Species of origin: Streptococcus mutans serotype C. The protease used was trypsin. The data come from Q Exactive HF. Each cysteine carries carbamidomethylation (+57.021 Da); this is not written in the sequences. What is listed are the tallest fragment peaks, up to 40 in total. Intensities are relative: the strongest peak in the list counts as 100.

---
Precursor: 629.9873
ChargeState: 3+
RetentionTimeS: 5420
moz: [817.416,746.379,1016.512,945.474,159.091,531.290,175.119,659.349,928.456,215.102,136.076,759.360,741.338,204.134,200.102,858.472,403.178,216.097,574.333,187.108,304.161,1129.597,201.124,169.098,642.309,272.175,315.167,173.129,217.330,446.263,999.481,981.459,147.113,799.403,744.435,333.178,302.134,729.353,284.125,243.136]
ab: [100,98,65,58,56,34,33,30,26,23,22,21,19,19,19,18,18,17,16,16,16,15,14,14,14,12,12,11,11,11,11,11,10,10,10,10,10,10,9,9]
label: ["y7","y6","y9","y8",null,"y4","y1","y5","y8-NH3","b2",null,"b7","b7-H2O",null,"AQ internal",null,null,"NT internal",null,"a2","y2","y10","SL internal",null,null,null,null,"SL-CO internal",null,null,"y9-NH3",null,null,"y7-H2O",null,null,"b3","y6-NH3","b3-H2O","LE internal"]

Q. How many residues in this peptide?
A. It contains 17 residues.

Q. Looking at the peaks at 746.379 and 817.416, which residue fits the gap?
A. Gap 71.037: alanine (A), residue mass 71.037.

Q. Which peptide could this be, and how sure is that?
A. VDSLENTLAQASQNLER
Confidence: 0.99